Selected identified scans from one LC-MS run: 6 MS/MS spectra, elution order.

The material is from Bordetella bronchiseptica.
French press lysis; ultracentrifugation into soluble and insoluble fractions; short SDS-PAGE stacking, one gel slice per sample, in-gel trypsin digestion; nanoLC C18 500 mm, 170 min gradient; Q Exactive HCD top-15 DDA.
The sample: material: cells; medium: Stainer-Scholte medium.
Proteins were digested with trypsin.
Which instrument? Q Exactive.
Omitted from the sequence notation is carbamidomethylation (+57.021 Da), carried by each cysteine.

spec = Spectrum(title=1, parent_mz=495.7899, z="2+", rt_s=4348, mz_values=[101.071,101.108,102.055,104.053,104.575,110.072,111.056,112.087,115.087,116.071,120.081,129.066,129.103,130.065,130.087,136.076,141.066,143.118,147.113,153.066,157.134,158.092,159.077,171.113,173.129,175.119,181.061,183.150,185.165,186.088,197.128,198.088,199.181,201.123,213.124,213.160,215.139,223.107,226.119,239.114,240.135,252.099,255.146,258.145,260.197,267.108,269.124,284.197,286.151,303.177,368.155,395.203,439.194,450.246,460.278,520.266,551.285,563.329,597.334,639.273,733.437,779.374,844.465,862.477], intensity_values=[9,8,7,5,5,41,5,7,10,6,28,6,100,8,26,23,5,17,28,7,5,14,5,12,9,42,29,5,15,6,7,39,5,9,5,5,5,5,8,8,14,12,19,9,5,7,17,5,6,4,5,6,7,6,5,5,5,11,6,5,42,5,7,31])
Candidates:
- KEGLLFQR, probability 99%
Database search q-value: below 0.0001; Protein: Small ribosomal subunit protein uS2 (rpsB, Q7WJ94); Protein positions: 130-137; Neutral mass: 989.565 Da
Fragment ions: immonium Q at 101.071, a1 at 101.108, immonium E at 102.055, immonium R-NH3 at 112.087, immonium F at 120.081, y1-NH3 at 158.092, y1 at 175.119, b2-H2O at 240.135, b2 at 258.145, GLL internal at 284.197, y2-NH3 at 286.151, y2 at 303.177, y3 at 450.246, y4 at 563.329, y6 at 733.437, y7-H2O at 844.465, y7 at 862.477

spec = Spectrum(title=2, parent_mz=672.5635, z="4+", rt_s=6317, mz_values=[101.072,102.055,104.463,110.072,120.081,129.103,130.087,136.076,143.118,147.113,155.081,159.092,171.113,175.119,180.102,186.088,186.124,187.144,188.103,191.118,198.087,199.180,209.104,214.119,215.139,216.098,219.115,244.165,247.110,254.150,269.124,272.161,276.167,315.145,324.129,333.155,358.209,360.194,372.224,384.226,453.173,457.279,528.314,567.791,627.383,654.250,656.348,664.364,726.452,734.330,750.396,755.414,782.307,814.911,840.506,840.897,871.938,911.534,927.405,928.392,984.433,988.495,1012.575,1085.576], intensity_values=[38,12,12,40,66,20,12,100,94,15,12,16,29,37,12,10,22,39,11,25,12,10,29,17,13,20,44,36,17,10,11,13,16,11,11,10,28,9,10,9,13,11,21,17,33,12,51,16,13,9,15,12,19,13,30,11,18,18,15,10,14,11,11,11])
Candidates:
- AHDESNQYNEGDTVEIAEGRPISR, probability 90%
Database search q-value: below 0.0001; Protein: Small ribosomal subunit protein uS17 (rpsQ, Q7WRB6); Protein positions: 54-77; Neutral mass: 2686.225 Da
Fragment ions: immonium Q at 101.072, immonium E at 102.055, immonium H at 110.072, immonium Y at 136.076, y1 at 175.119, b2 at 209.104, y7^3 at 272.161, b3 at 324.129, y3-NH3 at 358.209, b4 at 453.173, b6 at 654.250, y12^2 at 664.364, y14^2 at 750.396, b7 at 782.307, y15^2 at 814.911, y16^2 at 871.938, b17-H2O^2 at 928.392

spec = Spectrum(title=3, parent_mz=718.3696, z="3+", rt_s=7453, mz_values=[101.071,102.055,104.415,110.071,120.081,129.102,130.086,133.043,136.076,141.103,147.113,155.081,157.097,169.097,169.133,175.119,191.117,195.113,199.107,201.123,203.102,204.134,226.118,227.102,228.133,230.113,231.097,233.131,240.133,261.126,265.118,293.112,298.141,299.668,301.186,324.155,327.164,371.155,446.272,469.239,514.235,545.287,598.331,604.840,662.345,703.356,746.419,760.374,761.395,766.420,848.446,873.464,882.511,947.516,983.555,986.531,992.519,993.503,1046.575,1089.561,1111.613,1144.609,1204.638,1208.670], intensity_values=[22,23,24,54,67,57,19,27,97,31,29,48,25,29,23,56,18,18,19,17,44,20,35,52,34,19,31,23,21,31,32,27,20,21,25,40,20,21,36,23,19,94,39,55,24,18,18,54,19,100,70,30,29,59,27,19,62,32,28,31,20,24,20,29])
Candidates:
- VGAAPASAAAPEAPPEPAPASAPR, probability 90%
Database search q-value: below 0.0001; Protein: Methyl-accepting chemotaxis protein signaling domain protein (L490_2372, A0ABR4RIG1); Protein positions: 538-561; Neutral mass: 2152.087 Da
Fragment ions: immonium E at 102.055, a2 at 129.102, b2 at 157.097, y1 at 175.119, b3 at 228.133, ASA internal at 230.113, AAP internal at 240.133, APE internal at 298.141, y6^2 at 299.668, PPE internal at 324.155, APAS internal at 327.164, PASAAA internal at 469.239, y11^2 at 545.287, y6 at 598.331, y8 at 766.420, y10 at 992.519, b12 at 993.503, y11 at 1089.561

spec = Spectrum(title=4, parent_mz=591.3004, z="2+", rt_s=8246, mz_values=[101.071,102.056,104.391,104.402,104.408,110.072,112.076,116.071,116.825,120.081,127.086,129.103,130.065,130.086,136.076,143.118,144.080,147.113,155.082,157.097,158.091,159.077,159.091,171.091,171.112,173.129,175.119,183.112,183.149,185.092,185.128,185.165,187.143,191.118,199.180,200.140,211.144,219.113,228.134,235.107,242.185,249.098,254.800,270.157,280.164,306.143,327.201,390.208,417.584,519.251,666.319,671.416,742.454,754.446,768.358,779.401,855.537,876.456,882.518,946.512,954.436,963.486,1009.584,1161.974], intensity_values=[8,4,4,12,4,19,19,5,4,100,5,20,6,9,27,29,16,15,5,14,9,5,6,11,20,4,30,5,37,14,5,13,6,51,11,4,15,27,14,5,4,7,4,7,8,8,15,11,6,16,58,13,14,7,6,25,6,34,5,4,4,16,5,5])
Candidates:
- AFSPLFEQSR, probability 99%
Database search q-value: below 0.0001; Protein: N-carbamoyl-L-amino-acid hydrolase (L490_2236, A0ABR4RG51); Protein positions: 34-43; Neutral mass: 1180.586 Da
Fragment ions: immonium Q at 101.071, immonium E at 102.056, immonium F at 120.081, SP-CO internal at 157.097, y1-NH3 at 158.091, y1 at 175.119, PL-CO internal at 183.149, SP internal at 185.092, a2 at 191.118, PL internal at 211.144, b2 at 219.113, FS internal at 235.107, b3 at 306.143, y3 at 390.208, y4 at 519.251, y5 at 666.319, y6 at 779.401, y7 at 876.456, y8 at 963.486

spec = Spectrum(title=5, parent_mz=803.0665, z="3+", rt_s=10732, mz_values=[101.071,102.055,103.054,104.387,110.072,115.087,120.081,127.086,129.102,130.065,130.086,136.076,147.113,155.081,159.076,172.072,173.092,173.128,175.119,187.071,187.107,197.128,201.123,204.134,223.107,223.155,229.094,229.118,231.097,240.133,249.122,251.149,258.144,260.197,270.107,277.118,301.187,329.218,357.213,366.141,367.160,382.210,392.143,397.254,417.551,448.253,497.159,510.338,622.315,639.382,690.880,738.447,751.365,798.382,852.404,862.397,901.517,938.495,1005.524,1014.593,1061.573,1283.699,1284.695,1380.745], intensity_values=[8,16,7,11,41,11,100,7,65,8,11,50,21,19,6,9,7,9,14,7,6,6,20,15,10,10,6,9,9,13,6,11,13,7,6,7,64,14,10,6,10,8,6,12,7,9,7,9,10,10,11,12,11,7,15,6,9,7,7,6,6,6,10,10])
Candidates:
- SSGNGEPGINGGPPGDLYVEIHIK, probability 90%
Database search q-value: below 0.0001; Protein: Chaperone protein DnaJ (dnaJ, Q7WGI5); Protein positions: 230-253; Neutral mass: 2406.178 Da
Fragment ions: immonium E at 102.055, immonium H at 110.072, y1-H2O at 129.102, y1-NH3 at 130.086, immonium Y at 136.076, y1 at 147.113, GNG internal at 229.094, y2 at 260.197, PGD internal at 270.107, PPGD internal at 367.160, PGIN internal at 382.210, y3 at 397.254, y4 at 510.338, y5 at 639.382, y12^2 at 690.880, y6 at 738.447, y7 at 901.517, y18^2 at 938.495, y8 at 1014.593, y11 at 1283.699, y11 13C at 1284.695, y12 at 1380.745

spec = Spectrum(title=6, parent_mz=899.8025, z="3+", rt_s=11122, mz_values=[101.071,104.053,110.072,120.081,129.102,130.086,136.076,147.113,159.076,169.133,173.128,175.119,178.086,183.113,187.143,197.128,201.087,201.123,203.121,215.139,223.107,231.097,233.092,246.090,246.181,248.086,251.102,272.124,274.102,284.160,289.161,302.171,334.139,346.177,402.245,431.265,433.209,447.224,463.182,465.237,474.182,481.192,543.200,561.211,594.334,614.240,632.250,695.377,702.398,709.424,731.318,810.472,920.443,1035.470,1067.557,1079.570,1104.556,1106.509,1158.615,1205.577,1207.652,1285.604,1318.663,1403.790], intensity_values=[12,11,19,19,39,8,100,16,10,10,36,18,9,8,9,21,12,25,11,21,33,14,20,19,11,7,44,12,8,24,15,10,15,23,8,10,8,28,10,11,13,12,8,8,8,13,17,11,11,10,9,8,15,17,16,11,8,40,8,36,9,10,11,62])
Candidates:
- YSITVSASDAEAVPVKAEALTYGQVK, probability 90%
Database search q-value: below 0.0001; Protein: Basal-body rod modification protein FlgD (flgD, A0ABR4REN5); Protein positions: 175-200; Neutral mass: 2696.386 Da
Fragment ions: immonium Q at 101.071, y1-H2O at 129.102, y1-NH3 at 130.086, immonium Y at 136.076, y1 at 147.113, SA internal at 159.076, VP-CO internal at 169.133, SI-CO internal at 173.128, SI-H2O internal at 183.113, IT-CO internal at 187.143, VP internal at 197.128, AE internal at 201.087, SI internal at 201.123, IT internal at 215.139, a2 at 223.107, b2-H2O at 233.092, y2 at 246.181, b2 at 251.102, AEA internal at 272.124, ASD internal at 274.102, SIT-H2O internal at 284.160, SIT internal at 302.171, b3-H2O at 346.177, y4 at 431.265, b4-H2O at 447.224, b4 at 465.237, y5 at 594.334, y6 at 695.377, y13^2 at 702.398, y21^2 at 1067.557, y10 at 1079.570, b11-H2O at 1106.509, y23-H2O^2 at 1158.615, y11 at 1207.652, y13 at 1403.790